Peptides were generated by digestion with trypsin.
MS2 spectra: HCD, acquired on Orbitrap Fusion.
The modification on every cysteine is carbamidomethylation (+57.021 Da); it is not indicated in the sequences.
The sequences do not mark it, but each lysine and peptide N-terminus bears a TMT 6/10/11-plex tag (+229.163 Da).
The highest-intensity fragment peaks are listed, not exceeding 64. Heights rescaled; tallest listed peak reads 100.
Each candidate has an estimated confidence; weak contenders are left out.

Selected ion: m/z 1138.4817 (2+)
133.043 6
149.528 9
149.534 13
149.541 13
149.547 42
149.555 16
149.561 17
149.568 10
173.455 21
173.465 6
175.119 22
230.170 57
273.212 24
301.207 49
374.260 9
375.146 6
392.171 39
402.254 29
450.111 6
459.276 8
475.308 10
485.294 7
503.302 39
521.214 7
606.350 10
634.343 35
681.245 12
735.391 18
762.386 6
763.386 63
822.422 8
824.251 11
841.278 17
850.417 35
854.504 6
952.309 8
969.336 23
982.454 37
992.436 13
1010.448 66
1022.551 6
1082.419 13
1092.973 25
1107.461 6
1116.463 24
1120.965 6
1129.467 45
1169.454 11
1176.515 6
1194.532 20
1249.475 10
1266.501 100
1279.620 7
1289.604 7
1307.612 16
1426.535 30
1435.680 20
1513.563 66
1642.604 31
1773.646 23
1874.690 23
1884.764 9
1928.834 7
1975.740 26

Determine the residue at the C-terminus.
It is arginine (R).

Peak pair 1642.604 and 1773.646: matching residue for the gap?
The separation is 131.042, consistent with methionine (M) at residue mass 131.040.

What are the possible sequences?
- ATTMESCPSLQCCEGCR [firm, 99%]

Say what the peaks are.
133.043 -> immonium C(cam), 175.119 -> y1, 230.170 -> tag ion, 273.212 -> a1, 301.207 -> b1, 374.260 -> a2, 375.146 -> y3-NH3, 392.171 -> y3, 402.254 -> b2, 450.111 -> int CCE, 475.308 -> a3, 485.294 -> b3-H2O, 503.302 -> b3, 521.214 -> y4, 606.350 -> a4, 634.343 -> b4, 681.245 -> y5, 735.391 -> a5, 763.386 -> b5, 822.422 -> a6, 824.251 -> y6-NH3, 841.278 -> y6, 850.417 -> b6, 952.309 -> y7-NH3, 969.336 -> y7, 982.454 -> a7, 992.436 -> b7-H2O, 1010.448 -> b7, 1082.419 -> y8, 1129.467 -> precursor-H2O^2+, 1169.454 -> y9, 1176.515 -> b9-H2O, 1194.532 -> b9, 1249.475 -> y10-NH3, 1266.501 -> y10, 1279.620 -> a10, 1289.604 -> b10-H2O, 1307.612 -> b10, 1426.535 -> y11, 1435.680 -> b11, 1513.563 -> y12, 1642.604 -> y13, 1773.646 -> y14, 1874.690 -> y15, 1884.764 -> b14, 1975.740 -> y16

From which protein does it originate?
Protein FAM24A (FAM24A, A6NFZ4), residues 70 to 86.

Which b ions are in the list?
b1, b2, b3, b4, b5, b6, b7, b9, b10, b11 and b14.

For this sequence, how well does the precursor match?
That is an error of +5.5 ppm, since the calculated m/z is 1138.4754.